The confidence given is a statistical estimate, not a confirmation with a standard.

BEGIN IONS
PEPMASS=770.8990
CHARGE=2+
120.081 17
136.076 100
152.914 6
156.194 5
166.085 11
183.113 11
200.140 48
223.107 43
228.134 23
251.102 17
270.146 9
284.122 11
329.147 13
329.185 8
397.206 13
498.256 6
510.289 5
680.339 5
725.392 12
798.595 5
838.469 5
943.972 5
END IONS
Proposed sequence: NITPADIISSISYF [probable, 90%]
Formula: C71H109N15O23
Calculated mass: 1539.7821 Da
Mass error: +0.9 ppm
Matched intensity: 89%
Protein: DNA-directed RNA polymerase subunit beta (rpoB, P37870)
Specificity: one end was not made by the enzyme
Residues the ladder does not order: N1-I2, P4-I7, S9-S12
Assigned peaks: 120.081 is imm F, 136.076 is imm Y, 166.085 is y1, 200.140 is a2, 223.107 is internal-SY-CO, 228.134 is b2, 251.102 is internal-SY, 270.146 is internal-TPA, 284.122 is internal-PAD, 329.147 is y2, 329.185 is b3, 397.206 is internal-PADI, 510.289 is internal-PADII, 725.392 is b7, 838.469 is b8

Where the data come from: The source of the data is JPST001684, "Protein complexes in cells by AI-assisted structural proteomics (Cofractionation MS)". In terms of species, the sample is from Bacillus subtilis subsp. subtilis str. 168. Sample conditions: strain: 168. Proteolysis was carried out with trypsin. What were the spectra measured on? Q Exactive.